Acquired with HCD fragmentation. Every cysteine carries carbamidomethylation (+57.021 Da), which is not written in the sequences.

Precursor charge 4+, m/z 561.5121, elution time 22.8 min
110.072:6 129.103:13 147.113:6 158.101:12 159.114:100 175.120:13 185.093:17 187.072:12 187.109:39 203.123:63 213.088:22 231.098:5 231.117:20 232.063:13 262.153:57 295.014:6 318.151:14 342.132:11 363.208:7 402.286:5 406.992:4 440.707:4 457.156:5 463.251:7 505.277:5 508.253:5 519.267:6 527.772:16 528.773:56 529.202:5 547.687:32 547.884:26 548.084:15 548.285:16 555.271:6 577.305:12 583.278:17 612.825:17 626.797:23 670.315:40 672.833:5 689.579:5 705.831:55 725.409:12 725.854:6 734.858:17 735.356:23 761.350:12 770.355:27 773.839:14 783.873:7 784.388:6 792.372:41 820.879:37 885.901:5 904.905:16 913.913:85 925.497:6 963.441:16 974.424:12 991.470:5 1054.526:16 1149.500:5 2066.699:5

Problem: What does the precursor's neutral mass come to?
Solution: Neutral mass = 4 × (m/z − 1.00728) = 2242.019 Da.

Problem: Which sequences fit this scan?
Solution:
* SVMVGETEASSSSQDKDKDSR (very strong, 99%)

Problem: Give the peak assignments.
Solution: a2 at 159.11, y17²⁺ at 913.91, int(VM-CO) at 203.12, y2 at 262.15, y13²⁺ at 705.83, y12²⁺ at 670.32, b2 at 187.11, y15²⁺ at 820.88, y14²⁺ at 770.36, y11²⁺ at 626.80, int(VM) at 231.12, y10²⁺ at 583.28, y18²⁺ at 963.44, y17-H2O²⁺ at 904.91, b3 at 318.15, y1 at 175.12, int(GE) at 187.07, y14-H2O²⁺ at 761.35, int(ET) at 231.10, y4 at 505.28
Probable co-eluting peptide: PDEDAVEAEGHEVKR (3+), giving b2 at 213.09, b3 at 342.13, y3 at 402.29, y6 at 725.41, y8 at 925.50